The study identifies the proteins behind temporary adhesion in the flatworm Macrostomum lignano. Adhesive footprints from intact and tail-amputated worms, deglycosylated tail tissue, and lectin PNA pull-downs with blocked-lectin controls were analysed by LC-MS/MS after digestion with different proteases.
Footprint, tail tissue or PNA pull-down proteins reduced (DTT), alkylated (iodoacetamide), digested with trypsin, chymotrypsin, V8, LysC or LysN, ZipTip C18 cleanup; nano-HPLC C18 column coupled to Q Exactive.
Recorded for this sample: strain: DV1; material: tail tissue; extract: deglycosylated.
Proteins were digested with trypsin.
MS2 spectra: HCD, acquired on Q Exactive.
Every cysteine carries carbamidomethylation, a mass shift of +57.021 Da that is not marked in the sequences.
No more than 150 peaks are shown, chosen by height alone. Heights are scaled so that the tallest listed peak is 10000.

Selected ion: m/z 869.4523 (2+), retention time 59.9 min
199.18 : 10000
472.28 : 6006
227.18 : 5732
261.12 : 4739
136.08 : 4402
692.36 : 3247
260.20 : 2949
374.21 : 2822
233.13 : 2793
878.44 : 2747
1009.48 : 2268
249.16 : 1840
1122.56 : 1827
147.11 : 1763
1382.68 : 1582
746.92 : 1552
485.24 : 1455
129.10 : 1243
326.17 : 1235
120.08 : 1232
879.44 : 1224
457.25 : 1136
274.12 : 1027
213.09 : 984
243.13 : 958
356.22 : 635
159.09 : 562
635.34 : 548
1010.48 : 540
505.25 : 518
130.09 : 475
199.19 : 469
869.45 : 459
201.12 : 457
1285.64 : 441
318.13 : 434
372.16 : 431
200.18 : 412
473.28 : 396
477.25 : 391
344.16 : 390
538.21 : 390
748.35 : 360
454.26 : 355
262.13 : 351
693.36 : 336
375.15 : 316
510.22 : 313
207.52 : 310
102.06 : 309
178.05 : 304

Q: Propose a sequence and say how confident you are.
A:
#1 IIEPYIMWGYPDLK	firm, 99%

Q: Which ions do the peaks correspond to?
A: 102.06 E immonium | 129.10 y1-H2O | 130.09 y1-NH3 | 136.08 Y immonium | 147.11 y1 | 159.09 W immonium | 199.18 a2 | 200.18 a2 isotope | 213.09 int(PD) | 227.18 b2 | 233.13 int(PY-CO) | 243.13 int(IE) | 260.20 y2 | 261.12 int(PY) | 262.13 int(PY) isotope | 318.13 int(MW) | 326.17 int(PDL) | 356.22 b3 | 374.21 int(PYI) | 375.15 int(MWG) | 454.26 y4-H2O | 472.28 y4 | 473.28 y4 isotope | 505.25 y8++ | 538.21 int(MWGY) | 635.34 y5 | 692.36 y6 | 693.36 y6 isotope | 748.35 int(PYIMWG) | 869.45 precursor++ | 878.44 y7 | 879.44 y7 isotope | 1009.48 y8 | 1010.48 y8 isotope | 1122.56 y9 | 1285.64 y10 | 1382.68 y11

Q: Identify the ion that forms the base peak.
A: The ion observed at m/z 199.18 is a2. It represents the first 2 residues (II), charge 1+, minus CO.